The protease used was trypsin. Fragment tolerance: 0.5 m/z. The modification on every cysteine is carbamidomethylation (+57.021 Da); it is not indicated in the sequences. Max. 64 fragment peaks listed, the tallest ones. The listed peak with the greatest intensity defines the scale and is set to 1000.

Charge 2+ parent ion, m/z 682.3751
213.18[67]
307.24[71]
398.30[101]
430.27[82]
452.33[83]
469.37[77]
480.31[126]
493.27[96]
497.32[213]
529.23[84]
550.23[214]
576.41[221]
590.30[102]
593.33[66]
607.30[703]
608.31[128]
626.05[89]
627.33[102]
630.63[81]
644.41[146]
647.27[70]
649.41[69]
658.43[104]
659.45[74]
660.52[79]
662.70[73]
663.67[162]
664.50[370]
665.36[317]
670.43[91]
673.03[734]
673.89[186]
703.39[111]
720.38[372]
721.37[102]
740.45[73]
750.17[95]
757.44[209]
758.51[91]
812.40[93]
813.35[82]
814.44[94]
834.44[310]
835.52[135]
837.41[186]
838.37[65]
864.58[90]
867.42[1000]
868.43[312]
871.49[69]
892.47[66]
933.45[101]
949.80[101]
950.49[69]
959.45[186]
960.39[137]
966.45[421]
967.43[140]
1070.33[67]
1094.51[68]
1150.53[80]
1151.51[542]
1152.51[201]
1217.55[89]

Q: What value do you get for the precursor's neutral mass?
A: 1362.736 Da, i.e. (m/z − 1.00728) × 2.

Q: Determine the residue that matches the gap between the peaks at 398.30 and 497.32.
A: That is a gap of 99.02, so it matches valine (V) (residue mass 99.07).

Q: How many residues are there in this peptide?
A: The peptide has 13 residues.

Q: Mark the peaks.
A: b2 = 213.18 | y2 = 307.24 | b4 = 398.30 | a5 = 469.37 | b5-NH3 = 480.31 | y4 = 493.27 | b5 = 497.32 | y5 = 550.23 | y11²⁺ = 576.41 | y6 = 607.30 | y6+i = 608.31 | y12²⁺ = 626.05 | b6-NH3 = 627.33 | b6 = 644.41 | prec-H2O²⁺ = 673.03 | y7 = 720.38 | y7+i = 721.37 | b7-NH3 = 740.45 | b7 = 757.44 | b7+i = 758.51 | b8 = 814.44 | y8 = 867.42 | y8+i = 868.43 | b9 = 871.49 | y9 = 966.45 | y9+i = 967.43 | y10 = 1094.51 | y11 = 1151.51 | y11+i = 1152.51 | b12 = 1217.55

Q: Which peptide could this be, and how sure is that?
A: LVGQVFLGGSVCK, 99%

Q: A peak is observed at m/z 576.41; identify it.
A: m/z 576.41 is y11²⁺: the last 11 residues (GQVFLGGSVCK), charge 2+.

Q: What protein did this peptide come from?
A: Methanethiol oxidase (CGI_10018510, K1QI40), residues 343 to 355; it is shared, with other genes numbering 10.